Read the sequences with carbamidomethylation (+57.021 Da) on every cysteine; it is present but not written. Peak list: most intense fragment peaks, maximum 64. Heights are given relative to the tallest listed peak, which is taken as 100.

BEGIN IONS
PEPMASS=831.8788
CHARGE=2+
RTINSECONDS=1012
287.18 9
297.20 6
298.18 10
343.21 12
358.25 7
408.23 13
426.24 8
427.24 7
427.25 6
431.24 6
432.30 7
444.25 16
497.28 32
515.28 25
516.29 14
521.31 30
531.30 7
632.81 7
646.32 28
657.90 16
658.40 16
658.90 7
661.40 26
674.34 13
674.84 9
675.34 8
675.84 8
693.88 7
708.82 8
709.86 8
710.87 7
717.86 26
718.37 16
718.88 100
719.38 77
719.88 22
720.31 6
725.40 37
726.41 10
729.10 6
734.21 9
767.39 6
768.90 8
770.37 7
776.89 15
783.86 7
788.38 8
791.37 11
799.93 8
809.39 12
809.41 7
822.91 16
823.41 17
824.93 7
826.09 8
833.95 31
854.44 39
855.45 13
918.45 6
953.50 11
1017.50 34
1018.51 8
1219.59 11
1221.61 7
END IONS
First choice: EVSQAMYEGFNLM[Oxidation]K - 0.99
Elemental formula: C72H111N17O24S2; Mass error: +0.1 ppm; Intensity explained: 39%; Cleavages seen: 9 of 13; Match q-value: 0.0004; Protein: Serine/threonine-protein kinase TOR1 (TOR1, P35169); Protein positions: 1855-1868; Protein's organism: Saccharomyces cerevisiae; Neutral mass: 1661.743 Da; Residues the ladder does not order: G9-F10, N11-K14
What each peak is:
298.18	b3-H2O
426.24	b4-H2O
444.25	b4
497.28	b5-H2O
515.28	b5
521.31	y4
646.32	b6
674.34	y11++
708.82	y12-H2O++
717.86	y12++
725.40	y6
726.41	y6 isotope
767.39	y13++
791.37	b7-H2O
809.39	b7
822.91	parent-H2O++
854.44	y7
855.45	y7 isotope
1017.50	y8
1018.51	y8 isotope
1219.59	y10

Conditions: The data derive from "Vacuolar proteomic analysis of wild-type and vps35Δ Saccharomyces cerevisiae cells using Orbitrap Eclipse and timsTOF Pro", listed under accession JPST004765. The sample derives from Saccharomyces cerevisiae. Sample details: strain: BY4741; material: isolated vacuoles; genotype: vps35 deletion; time: stationary phase. Cleaved with trypsin. Low-resolution MS/MS; allow 0.5 m/z on fragment masses.